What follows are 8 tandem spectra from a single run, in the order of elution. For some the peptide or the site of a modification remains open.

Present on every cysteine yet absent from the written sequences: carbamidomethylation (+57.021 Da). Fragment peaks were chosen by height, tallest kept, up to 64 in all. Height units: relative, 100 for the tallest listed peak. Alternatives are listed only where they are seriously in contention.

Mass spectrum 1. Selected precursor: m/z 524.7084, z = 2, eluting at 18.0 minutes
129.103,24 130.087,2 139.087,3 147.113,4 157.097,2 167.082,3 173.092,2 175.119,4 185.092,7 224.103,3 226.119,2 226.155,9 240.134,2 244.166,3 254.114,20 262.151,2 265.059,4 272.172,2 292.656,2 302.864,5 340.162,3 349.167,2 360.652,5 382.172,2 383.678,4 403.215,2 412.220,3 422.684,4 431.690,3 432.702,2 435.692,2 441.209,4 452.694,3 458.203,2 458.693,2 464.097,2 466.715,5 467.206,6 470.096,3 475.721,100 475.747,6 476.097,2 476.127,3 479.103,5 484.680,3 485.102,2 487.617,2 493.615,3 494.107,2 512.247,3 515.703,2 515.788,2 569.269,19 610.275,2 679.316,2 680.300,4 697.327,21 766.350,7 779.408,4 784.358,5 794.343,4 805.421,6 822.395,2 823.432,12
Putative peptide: S(+79.97)PSQGSYSR (near certain, 98%)
Mods: phosphorylation on S1
Monoisotopic mass: 1047.4023 Da
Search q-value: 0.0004
Protein's organism: Homo sapiens
Observed mass: 1047.402 Da
Fragment matches:
- y1, 175.119
- y2, 262.151
- y4, 512.247
- y5, 569.269
- y6, 697.327
- y6^2, 349.167
- y7, 784.358
- y8^2, 441.209
- b2, 265.059
- y6-H2O, 679.316
- y6-NH3, 680.300
- y6-H2O^2, 340.162
- y7-H2O, 766.350
- y7-H2O^2, 383.678
- b2-H3PO4, 167.082
- b3-H3PO4, 254.114
- b4-H3PO4, 382.172
- precursor-H3PO4^2, 475.721
- precursor-H2O^2, 515.703
- int PS-CO, 157.097
- int PS, 185.092

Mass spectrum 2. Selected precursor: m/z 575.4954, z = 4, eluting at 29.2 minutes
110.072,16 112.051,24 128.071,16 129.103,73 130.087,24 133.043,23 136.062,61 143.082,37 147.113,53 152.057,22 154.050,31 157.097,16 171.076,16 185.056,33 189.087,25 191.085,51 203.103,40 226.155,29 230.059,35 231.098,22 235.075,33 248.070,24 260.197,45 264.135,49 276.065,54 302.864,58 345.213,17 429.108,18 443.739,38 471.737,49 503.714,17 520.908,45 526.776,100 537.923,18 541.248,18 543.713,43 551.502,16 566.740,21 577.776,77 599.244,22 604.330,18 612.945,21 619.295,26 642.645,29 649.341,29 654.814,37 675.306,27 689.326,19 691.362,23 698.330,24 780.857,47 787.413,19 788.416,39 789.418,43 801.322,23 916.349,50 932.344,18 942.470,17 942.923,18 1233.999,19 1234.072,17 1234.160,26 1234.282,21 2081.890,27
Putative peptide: CDSTSSTPKT(+79.97)PDGGHSSQEIK (very likely, 85%)
Mods: phosphorylation on T10
Monoisotopic mass: 2297.9471 Da
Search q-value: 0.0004
Protein's organism: Homo sapiens
Observed mass: 2297.952 Da
Fragment matches:
- y1, 147.113
- y2, 260.197
- y5, 604.330
- y6, 691.362
- y9, 942.470
- y9^2, 471.737
- y11^2, 577.776
- y14^2, 780.857
- y14^3, 520.908
- y19^3, 675.306
- b2, 276.065
- y1-H2O, 129.103
- y1-NH3, 130.087
- y12-H3PO4^2, 619.295
- a1, 133.043
- a2, 248.070
- H immonium, 110.072

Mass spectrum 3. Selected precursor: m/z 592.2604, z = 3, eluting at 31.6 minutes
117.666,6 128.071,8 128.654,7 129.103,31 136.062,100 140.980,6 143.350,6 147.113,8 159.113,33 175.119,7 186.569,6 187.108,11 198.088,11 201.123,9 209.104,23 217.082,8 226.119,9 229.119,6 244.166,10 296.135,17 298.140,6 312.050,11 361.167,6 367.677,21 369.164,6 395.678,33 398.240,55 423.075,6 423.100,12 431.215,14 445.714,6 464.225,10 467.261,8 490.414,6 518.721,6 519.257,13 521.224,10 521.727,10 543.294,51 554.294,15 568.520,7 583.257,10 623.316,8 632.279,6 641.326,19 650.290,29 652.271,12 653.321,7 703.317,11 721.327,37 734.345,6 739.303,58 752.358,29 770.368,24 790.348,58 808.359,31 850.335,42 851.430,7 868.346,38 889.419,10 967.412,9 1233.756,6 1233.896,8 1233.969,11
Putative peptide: AHSPAEGASVESSS(+79.97)PGPK (very likely, 95%)
Mods: phosphorylation on S14
Monoisotopic mass: 1773.7571 Da
Protein's organism: Homo sapiens
Observed mass: 1773.759 Da
Fragment matches:
- y1, 147.113
- y2, 244.166
- y4, 398.240
- y6, 652.271
- y7, 739.303
- y8, 868.346
- y9, 967.412
- b2, 209.104
- b3, 296.135
- b5, 464.225
- b7, 650.290
- b8, 721.327
- b8^2, 361.167
- b9, 808.359
- y1-H2O, 129.103
- y5-H3PO4, 467.261
- y6-H3PO4, 554.294
- y7-H3PO4, 641.326
- y8-H3PO4, 770.368
- y8-H2O, 850.335
- y10-H2O^2, 518.721
- b7-H2O, 632.279
- b8-H2O, 703.317
- b9-H2O, 790.348
- b9-H2O^2, 395.678
- b10-H2O, 889.419
- int SV-CO, 159.113
- int SV, 187.108
- int VE-CO, 201.123
- int ES, 217.082
- int VE, 229.119
- int PAE, 298.140

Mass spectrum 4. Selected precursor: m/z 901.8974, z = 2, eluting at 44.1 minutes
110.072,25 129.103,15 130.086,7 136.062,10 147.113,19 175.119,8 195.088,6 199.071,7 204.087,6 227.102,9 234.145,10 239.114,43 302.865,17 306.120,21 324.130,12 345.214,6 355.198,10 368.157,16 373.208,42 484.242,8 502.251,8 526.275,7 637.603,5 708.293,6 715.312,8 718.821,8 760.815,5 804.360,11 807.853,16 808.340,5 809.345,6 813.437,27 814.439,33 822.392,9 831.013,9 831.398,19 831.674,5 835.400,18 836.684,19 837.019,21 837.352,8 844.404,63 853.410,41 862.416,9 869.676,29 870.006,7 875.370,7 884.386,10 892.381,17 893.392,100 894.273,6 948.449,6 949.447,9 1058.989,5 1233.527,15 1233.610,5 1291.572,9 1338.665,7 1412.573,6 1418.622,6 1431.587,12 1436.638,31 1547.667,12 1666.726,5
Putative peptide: HTEPNETT(+79.97)PLTEPEK (very likely, 95%)
Mods: phosphorylation on T8
Monoisotopic mass: 1801.7771 Da
Protein's organism: Homo sapiens
Observed mass: 1801.780 Da
Fragment matches:
- y1, 147.113
- y3, 373.208
- y4, 502.251
- y7, 813.437
- b2, 239.114
- b3, 368.157
- b6, 708.293
- b7, 809.345
- y1-H2O, 129.103
- y1-NH3, 130.086
- y3-H2O, 355.198
- y4-H2O, 484.242
- y12-NH3, 1418.622
- b8-H3PO4, 892.381
- b12-H2O, 1412.573
- precursor-NH3^2, 893.392
- H immonium, 110.072

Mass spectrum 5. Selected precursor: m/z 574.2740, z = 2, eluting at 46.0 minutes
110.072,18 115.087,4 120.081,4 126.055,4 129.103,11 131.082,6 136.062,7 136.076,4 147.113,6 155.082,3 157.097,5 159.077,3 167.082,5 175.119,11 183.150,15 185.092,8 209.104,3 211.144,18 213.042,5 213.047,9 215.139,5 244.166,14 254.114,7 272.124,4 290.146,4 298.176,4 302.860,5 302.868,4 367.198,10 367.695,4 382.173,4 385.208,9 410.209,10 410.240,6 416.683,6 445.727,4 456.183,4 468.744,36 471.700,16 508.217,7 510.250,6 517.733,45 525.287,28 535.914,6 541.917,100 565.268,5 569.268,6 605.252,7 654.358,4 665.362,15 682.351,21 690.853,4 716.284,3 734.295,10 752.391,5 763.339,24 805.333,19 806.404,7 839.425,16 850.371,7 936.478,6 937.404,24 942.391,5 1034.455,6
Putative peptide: LPSSPASPS(+79.97)PK (near certain, 98%)
Mods: phosphorylation on S9
Monoisotopic mass: 1146.5322 Da
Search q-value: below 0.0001
Protein's organism: Homo sapiens
Observed mass: 1146.533 Da
Fragment matches:
- y1, 147.113
- y2, 244.166
- y4, 508.217
- y7, 763.339
- y7^2, 382.173
- y8, 850.371
- y9, 937.404
- y10, 1034.455
- y10^2, 517.733
- b2, 211.144
- b3, 298.176
- b4, 385.208
- y1-H2O, 129.103
- y4-H3PO4, 410.240
- y7-H3PO4, 665.362
- y8-H3PO4, 752.391
- y8-H2O^2, 416.683
- y9-H3PO4, 839.425
- y10-H3PO4, 936.478
- y10-H3PO4^2, 468.744
- b4-H2O, 367.198
- b9-H3PO4, 806.404
- a2, 183.150
- precursor-H3PO4^2, 525.287
- precursor-H2O^2, 565.268
- int AS-CO, 131.082
- int PS-CO, 157.097
- int AS, 159.077
- int PS-H2O, 167.082
- int PS, 185.092
- int PSS-H2O, 254.114
- int PSS, 272.124

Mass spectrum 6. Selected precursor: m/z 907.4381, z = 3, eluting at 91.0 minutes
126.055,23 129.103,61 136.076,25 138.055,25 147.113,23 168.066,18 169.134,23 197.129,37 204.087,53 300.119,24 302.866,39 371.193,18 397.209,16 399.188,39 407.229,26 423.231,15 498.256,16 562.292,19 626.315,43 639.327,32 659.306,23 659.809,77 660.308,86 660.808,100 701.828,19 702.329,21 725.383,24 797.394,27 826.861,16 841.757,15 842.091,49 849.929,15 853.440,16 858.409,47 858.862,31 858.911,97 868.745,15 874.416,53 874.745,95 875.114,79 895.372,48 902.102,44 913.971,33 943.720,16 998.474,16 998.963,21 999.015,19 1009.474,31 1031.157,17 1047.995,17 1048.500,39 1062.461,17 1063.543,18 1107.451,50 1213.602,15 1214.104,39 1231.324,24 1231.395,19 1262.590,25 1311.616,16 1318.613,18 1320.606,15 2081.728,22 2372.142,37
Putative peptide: VPSDVQVVQYQELKPDPSHS(+79.97)PYK (likely, 80%); VPSDVQVVQYQELKPDPS(+79.97)HSPYK (long shot, 10%)
Protein's organism: Homo sapiens
Observed mass: 2719.292 Da
Fragment matches, assuming the first:
- y1, 147.113
- y3, 407.229
- y7, 895.372
- y9, 1107.451
- y16^2, 998.474
- y17^2, 1047.995
- y21^2, 1262.590
- y22^3, 874.416
- b2, 197.129
- b4, 399.188
- b5, 498.256
- b6, 626.315
- b7, 725.383
- y1-H2O, 129.103
- y7-H3PO4, 797.394
- y9-H3PO4, 1009.474
- y17-H3PO4^2, 999.015
- y21-H3PO4^2, 1213.602
- a2, 169.134
- a4, 371.193
- int PSD, 300.119
- Y immonium, 136.076
- y22^3+i, 874.745
- y17^2+i, 1048.500
- y21-H3PO4^2+i, 1214.104

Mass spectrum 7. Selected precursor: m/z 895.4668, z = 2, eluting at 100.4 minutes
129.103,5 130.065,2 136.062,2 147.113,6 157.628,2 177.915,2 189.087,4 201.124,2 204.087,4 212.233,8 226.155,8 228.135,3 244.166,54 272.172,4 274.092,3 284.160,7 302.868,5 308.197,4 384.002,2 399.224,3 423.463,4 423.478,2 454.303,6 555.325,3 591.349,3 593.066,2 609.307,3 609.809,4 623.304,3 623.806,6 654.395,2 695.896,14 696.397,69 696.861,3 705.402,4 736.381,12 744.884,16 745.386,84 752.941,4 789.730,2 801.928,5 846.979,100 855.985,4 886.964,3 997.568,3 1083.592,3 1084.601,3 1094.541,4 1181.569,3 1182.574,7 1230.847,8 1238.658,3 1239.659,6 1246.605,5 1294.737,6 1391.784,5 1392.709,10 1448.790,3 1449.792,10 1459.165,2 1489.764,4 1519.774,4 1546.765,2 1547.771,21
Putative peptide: TSLPPISPGRYS(+79.97)PIPK (very likely, 95%)
Mods: phosphorylation on S12
Monoisotopic mass: 1788.9175 Da
Protein's organism: Homo sapiens
Observed mass: 1788.919 Da
Fragment matches:
- y1, 147.113
- y2, 244.166
- y4, 454.303
- y9, 1094.541
- y10, 1181.569
- y13^2, 744.884
- b2, 189.087
- b4, 399.224
- b7, 696.397
- b14, 1546.765
- y1-H2O, 129.103
- y2-H2O, 226.155
- y10-H3PO4, 1083.592
- y13-H3PO4^2, 695.896
- b3-H2O, 284.160
- b6-H2O, 591.349
- b12-H3PO4, 1238.658
- b14-H3PO4, 1448.790
- int LPP, 308.197
- y10-H3PO4+i, 1084.601

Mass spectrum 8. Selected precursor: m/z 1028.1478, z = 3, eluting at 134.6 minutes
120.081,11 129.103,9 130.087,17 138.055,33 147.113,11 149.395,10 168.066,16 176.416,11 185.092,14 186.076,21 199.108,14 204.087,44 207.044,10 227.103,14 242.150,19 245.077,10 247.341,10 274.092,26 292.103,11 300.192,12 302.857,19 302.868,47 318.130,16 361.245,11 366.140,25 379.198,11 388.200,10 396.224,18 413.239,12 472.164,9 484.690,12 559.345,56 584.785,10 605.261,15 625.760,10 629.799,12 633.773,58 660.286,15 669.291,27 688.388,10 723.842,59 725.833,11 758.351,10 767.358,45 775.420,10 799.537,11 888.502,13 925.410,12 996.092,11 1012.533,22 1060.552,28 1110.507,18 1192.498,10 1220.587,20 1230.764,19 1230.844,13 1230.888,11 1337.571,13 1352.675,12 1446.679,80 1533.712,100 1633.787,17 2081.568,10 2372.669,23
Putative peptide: QVS(+79.97)VTNDGSQLGALVSPECGDLSEPTTLK (toss-up, 45%); QVSVTNDGS(+79.97)QLGALVSPECGDLSEPTTLK (long shot, 25%); QVSVT(+79.97)NDGSQLGALVSPECGDLSEPTTLK (long shot, 20%)
Protein's organism: Homo sapiens
Observed mass: 3081.422 Da
Fragment matches, assuming the first:
- y1, 147.113
- y3, 361.245
- y5, 559.345
- y6, 688.388
- y7, 775.420
- y8, 888.502
- y10, 1060.552
- y11, 1220.587
- y13, 1446.679
- y13^2, 723.842
- y14, 1533.712
- y14^2, 767.358
- b13, 1337.571
- y1-H2O, 129.103
- y1-NH3, 130.087
- y14-H2O^2, 758.351
- b4-H3PO4, 396.224
- b11-NH3, 1192.498
- b14-H3PO4, 1352.675
- int SP, 185.092
- int PT, 199.108
- int PE, 227.103
- int QL, 242.150
- int LVS, 300.192
- int VS(+79.97)V, 366.140
- int PTTL, 413.239

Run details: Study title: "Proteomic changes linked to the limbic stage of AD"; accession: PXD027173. organism=Homo sapiens. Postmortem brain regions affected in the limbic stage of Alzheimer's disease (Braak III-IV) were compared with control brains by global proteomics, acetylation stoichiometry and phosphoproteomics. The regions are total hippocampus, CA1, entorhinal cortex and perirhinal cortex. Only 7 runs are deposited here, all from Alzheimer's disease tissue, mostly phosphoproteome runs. Sample details: material: brain tissue, entorhinal cortex; clinical group: Alzheimer's disease (Braak stage III-IV); extract: Fe(III)-IMAC phosphopeptide enrichment. For digestion, trypsin was used. Instrument and fragmentation method: Q Exactive HF, HCD.